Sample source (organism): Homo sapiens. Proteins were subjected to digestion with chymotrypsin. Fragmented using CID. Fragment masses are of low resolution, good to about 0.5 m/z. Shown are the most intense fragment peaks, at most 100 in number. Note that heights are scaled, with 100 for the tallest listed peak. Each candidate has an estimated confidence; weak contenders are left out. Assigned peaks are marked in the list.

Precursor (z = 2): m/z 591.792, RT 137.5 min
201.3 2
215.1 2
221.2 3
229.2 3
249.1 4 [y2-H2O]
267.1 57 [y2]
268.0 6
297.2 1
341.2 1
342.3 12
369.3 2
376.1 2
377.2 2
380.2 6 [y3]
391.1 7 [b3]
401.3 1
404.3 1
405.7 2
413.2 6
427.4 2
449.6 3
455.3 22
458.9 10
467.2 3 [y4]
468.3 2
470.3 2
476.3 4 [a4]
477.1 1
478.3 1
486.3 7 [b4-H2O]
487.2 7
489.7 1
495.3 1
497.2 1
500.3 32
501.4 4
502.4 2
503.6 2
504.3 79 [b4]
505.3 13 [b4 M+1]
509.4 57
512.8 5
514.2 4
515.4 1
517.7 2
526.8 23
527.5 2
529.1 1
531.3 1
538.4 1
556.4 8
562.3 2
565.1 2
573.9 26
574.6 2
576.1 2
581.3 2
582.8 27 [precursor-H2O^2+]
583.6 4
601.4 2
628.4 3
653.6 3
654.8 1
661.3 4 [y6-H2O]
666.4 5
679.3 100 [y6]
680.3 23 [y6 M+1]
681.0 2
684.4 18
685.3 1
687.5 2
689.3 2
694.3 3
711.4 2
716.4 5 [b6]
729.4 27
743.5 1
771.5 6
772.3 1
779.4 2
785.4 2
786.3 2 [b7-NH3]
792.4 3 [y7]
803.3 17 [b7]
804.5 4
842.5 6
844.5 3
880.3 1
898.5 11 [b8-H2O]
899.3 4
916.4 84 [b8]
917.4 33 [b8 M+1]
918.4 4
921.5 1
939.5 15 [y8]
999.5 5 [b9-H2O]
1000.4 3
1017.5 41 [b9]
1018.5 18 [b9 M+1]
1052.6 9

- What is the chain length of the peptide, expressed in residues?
  Residues: 10.

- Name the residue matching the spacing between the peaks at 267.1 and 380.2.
  The spacing of 113.1 matches leucine or isoleucine (L/I), whose residue mass is 113.1.

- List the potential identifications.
  QDFLPDSITF
Certainty: high, 90%

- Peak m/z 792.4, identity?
  m/z 792.4 is y7: the last 7 residues (LPDSITF), charge 1+.